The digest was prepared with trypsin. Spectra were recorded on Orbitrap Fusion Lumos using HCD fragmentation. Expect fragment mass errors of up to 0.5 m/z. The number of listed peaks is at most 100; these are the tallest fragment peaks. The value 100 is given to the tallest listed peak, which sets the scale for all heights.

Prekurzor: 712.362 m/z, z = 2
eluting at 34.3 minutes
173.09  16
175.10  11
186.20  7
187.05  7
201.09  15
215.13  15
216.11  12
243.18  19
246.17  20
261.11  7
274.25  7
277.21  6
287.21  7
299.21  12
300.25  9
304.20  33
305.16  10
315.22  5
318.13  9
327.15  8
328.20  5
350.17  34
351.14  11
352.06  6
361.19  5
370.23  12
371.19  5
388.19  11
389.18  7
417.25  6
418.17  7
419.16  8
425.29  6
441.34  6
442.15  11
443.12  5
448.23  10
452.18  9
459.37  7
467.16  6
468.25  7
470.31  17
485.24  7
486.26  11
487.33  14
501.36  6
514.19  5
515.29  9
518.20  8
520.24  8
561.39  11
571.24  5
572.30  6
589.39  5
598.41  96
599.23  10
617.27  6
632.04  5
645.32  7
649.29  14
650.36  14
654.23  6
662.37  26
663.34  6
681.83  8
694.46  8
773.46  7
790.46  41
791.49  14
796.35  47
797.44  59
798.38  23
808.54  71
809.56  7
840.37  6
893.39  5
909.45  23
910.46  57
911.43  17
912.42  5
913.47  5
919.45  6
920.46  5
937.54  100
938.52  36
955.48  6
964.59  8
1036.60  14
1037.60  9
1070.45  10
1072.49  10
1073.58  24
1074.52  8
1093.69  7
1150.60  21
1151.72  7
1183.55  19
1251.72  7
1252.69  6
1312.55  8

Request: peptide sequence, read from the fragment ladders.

The neutral mass of the precursor (m/z 712.362, 2+) is 1422.709 Da.

Starting from water plus a proton (19.018), the y series reads from the C-terminus:
y1 175.10: +156.08 = R
y? 361.19: +186.09 = a mass that would fit W, or A + D, or E + G, or S + V
y? 448.23: +87.04 = S
y? 561.39: +113.16 = L/I
y? 662.37: +100.98 = T
y? 790.46: +128.09 = K/Q
y? 937.54: +147.08 = F
y? 1036.60: +99.06 = V
y? 1150.60: +114.00 = N
y? 1251.72: +101.12 = T
Step from the final y ion to the whole peptide (MH+): 172.00 = a mass that would fit A + T, or D + G

b ladder, starting at 1.007 for a proton, read from the N-terminus:
b2 173.09: +172.08 = a mass that would fit A + T, or D + G
b3 274.25: +101.16 = T
b4 388.19: +113.94 = N
b5 487.33: +99.14 = V

What the steps support is [gap 172.08]TNVF(K/Q)TLS[gap 186.09]R; they leave the rest open. L is written for L/I.

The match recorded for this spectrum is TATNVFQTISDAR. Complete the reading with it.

Gap 172.08 -> TA (172.085)
Gap 186.09 -> DA (186.064)
The whole peptide comes to 1422.710 Da, against 1422.709 measured.

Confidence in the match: high
Assigned peaks:
b2	173.09
y1	175.10
y2 or a3	246.17
b3	274.25
y3	361.19
b4-H2O	370.23
b4	388.19
y4	448.23
a5	459.37
b5-NH3	470.31
b5	487.33
y5	561.39
b6-NH3	617.27
y6-NH3	645.32
y6	662.37
y6 isotope	663.34
y7-NH3	773.46
y7	790.46
y7 isotope	791.49
y8-H2O	919.45
y8	937.54
y8 isotope	938.52
y9	1036.60
y9 isotope	1037.60
y10	1150.60
y10 isotope	1151.72
y11	1251.72
y11 isotope	1252.69